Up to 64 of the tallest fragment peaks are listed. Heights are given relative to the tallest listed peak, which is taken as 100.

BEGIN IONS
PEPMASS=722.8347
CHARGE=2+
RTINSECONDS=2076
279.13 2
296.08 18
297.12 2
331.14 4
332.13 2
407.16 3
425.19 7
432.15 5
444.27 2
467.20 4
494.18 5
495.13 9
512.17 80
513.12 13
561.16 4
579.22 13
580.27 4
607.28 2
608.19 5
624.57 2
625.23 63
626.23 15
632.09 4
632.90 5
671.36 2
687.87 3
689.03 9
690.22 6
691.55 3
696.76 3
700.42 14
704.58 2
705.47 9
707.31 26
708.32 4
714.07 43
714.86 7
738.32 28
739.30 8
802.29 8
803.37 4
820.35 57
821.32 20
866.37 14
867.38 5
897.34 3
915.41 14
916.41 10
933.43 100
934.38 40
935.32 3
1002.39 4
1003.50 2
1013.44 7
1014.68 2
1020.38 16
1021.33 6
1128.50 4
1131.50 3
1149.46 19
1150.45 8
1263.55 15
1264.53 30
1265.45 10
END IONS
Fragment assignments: 296.08: y2; 425.19: y3; 512.17: y4; 625.23: y5; 738.32: y6; 866.37: y7; 1013.44: y8; 1128.50: y9; 432.15: b5; 579.22: b6; 707.31: b7; 820.35: b8; 933.43: b9; 1020.38: b10; 1149.46: b11; 1263.55: b12; 279.13: y2-NH3; 407.16: y3-H2O; 494.18: y4-H2O; 495.13: y4-NH3; 607.28: y5-H2O; 608.19: y5-NH3; 561.16: b6-H2O; 802.29: b8-H2O; 915.41: b9-H2O; 1002.39: b10-H2O; 1131.50: b11-H2O; 714.07: precursor-H2O 2+; 513.12: y4 M+1; 580.27: b6 M+1; 626.23: y5 M+1; 708.32: b7 M+1; 739.30: y6 M+1; 821.32: b8 M+1; 867.38: y7 M+1; 934.38: b9 M+1; 1021.33: b10 M+1; 1150.45: b11 M+1
Peptide matches: {"TSGADFQILSENY": 0.99}
Calculated monoisotopic mass: 1443.6518 Da; Error: +2.1 ppm; Bond coverage: 9 of 12; Measured neutral mass: 1443.655 Da

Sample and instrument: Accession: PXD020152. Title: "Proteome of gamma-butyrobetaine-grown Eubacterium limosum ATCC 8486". The sample was prepared from Eubacterium limosum. Conditions of this sample: strain: ATCC 8486; genome: CP019962.1; material: cells; treatment: gamma-butyrobetaine as growth substrate; dose: 50 mM; medium: defined anaerobic low salt medium. Peptides were produced with trypsin as the protease. Tandem mass spectra were obtained on Orbitrap Fusion. Fragment tolerance: 0.5 m/z.